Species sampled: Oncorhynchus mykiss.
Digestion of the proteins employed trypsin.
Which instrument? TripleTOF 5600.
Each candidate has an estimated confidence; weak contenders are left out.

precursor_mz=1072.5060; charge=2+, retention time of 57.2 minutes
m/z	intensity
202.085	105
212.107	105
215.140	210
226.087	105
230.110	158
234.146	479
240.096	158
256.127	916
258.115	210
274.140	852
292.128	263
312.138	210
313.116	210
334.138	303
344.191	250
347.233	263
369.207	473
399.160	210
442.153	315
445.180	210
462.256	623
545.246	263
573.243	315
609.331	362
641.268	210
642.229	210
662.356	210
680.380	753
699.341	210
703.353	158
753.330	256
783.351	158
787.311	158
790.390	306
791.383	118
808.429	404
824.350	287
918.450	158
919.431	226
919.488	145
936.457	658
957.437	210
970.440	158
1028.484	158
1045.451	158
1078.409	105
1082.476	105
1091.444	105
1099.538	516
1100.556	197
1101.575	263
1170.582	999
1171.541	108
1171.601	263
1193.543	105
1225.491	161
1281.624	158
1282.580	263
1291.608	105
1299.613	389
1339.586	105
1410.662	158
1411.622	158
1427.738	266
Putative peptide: TATIENSQEAYQQAFDISK, confident, 99%
PTMs: none; Formula: C92H142N24O35; Monoisotopic mass: 2143.0069 Da; Intensity explained: 48%; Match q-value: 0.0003; Measured neutral mass: 2142.997 Da; Order not fixed by the main ion series: T1-T3, I4-Q8, Y11-Q12, Q13-A14, S18-K19
Annotation:
1170.582	y10
256.127	b3-H2O
274.140	b3
462.256	y4
1099.538	y9
234.146	y2
369.207	b4-H2O
808.429	y7
1299.613	y11
609.331	y5
334.138	internal AFD
292.128	internal YQ
347.233	y3
1282.580	y11-NH3
215.140	internal TI
662.356	y6-H2O
699.341	b7-H2O
918.450	y8-H2O
1281.624	y11-H2O
1410.662	y12-NH3
791.383	y7-NH3